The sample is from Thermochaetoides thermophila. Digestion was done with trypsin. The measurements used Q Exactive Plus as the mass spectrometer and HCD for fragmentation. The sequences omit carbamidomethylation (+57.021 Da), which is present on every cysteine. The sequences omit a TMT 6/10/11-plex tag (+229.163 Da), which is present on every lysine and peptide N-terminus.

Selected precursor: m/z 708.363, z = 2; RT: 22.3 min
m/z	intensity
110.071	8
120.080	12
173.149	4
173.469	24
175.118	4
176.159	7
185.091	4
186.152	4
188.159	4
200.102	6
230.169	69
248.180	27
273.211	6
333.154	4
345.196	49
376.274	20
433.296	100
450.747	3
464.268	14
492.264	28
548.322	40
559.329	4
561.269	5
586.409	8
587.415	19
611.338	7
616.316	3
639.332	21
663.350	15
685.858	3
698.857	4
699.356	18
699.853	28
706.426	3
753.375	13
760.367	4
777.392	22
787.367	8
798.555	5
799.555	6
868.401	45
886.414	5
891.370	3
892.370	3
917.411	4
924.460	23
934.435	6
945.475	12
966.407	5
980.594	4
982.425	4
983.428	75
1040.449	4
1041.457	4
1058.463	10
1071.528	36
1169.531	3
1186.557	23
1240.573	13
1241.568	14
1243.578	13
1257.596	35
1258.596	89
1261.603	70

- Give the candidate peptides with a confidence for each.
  {"DFFNDDGK": "99%"}

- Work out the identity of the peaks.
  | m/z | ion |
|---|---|
| 376.274 | y1 |
| 433.296 | y2 |
| 548.322 | y3 |
| 663.350 | y4 |
| 777.392 | y5 |
| 924.460 | y6 |
| 1071.528 | y7 |
| 345.196 | b1 |
| 492.264 | b2 |
| 639.332 | b3 |
| 753.375 | b4 |
| 868.401 | b5 |
| 983.428 | b6 |
| 1040.449 | b7 |
| 760.367 | y5-NH3 |
| 966.407 | b6-NH3 |
| 464.268 | a2 |
| 611.338 | a3 |
| 699.356 | precursor-H2O++ |
| 699.853 | precursor-NH3++ |
| 120.080 | immonium F |
| 230.169 | intact tag |
| 1041.457 | b7 isotope |

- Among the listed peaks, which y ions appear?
  y1, y2, y3, y4, y5, y6 and y7.